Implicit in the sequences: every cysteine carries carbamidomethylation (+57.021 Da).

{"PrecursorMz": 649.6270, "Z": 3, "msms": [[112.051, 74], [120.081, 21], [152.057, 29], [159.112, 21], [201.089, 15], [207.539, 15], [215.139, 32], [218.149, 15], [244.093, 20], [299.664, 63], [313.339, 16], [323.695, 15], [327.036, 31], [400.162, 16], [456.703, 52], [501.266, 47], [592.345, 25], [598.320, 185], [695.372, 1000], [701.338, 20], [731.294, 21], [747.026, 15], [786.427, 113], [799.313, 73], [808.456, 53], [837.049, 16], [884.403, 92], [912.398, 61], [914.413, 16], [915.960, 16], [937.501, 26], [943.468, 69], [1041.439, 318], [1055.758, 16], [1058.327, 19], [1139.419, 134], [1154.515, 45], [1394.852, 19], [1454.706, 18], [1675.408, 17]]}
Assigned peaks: 120.081 F immonium, 201.089 internal-EA, 218.149 y2+, 299.664 y6++, 400.162 b7-H3PO4++, 456.703 b8-H3PO4++, 501.266 y5+, 598.320 y6+, 695.372 y7+, 799.313 b7-H3PO4+, 808.456 y8+, 912.398 b8-H3PO4+, 937.501 y9+, 1041.439 b9-H3PO4+, 1139.419 b9+, 1154.515 b10-H3PO4+
Shortlist:
1) RTSAS[+79.9663]FS[+79.9663]IELPPPGEAK | very weak, 25%
2) RTS[+79.9663]ASFS[+79.9663]IELPPPGEAK | very weak, 25%
3) RTS[+79.9663]AS[+79.9663]FSIELPPPGEAK | very weak, 15%
4) RT[+79.9663]SASFS[+79.9663]IELPPPGEAK | very weak, 10%
5) none of these | very weak, 25%
Observed mass: 1945.859 Da

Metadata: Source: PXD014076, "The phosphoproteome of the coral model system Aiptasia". The sample under study is from Exaiptasia diaphana. Recorded for this sample: material: whole anemones; extract: TiO2 phosphopeptide enrichment after high pH fractionation. Enzyme used for proteolysis: trypsin. Fragment m/z values are singly charged equivalents where a charge could be assigned, and as recorded otherwise.